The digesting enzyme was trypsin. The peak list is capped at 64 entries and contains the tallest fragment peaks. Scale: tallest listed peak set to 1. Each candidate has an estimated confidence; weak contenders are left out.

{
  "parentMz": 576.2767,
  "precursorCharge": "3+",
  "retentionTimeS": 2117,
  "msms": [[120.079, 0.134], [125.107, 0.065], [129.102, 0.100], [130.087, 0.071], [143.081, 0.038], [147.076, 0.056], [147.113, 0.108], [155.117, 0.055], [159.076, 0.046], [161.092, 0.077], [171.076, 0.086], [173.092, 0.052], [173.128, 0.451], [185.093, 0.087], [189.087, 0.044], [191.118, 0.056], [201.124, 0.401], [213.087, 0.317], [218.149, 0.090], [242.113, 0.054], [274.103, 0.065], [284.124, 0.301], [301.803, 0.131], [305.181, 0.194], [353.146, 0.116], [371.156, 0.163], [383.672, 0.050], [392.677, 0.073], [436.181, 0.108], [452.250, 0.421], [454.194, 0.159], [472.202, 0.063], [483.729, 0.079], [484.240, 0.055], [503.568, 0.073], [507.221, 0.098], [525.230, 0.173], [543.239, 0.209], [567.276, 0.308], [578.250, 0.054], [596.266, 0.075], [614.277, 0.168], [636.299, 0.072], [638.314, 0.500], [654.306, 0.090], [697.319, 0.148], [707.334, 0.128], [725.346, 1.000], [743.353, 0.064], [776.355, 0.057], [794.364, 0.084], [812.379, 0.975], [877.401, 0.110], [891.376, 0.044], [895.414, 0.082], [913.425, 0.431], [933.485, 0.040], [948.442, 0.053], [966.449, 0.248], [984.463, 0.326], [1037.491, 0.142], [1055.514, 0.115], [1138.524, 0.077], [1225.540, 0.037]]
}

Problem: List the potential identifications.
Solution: LSPDASTAATSSADFSAK (very high)

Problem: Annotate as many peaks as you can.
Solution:
imm(F): 120.079
y1-H2O: 129.102
y1-NH3: 130.087
int AA: 143.081
y1: 147.113
int AS: 159.076
int ST-CO: 161.092
int ST-H2O: 171.076
int TA: 173.092
a2: 173.128
int SP: 185.093
int ST: 189.087
b2: 201.124
int PD: 213.087
y2: 218.149
int DAS: 274.103
int PDA: 284.124
y3: 305.181
int SPDA: 371.156
y4: 452.250
int PDAST: 472.202
y10-H2O++: 483.729
b5: 484.240
int PDASTA: 543.239
y5: 567.276
y6: 638.314
b7-H2O: 654.306
y7-H2O: 707.334
y7: 725.346
b8: 743.353
y8-H2O: 794.364
y8: 812.379
y9-H2O: 895.414
y9: 913.425
y10-H2O: 966.449
y10: 984.463
y11-H2O: 1037.491

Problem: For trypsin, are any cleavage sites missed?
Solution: No missed sites.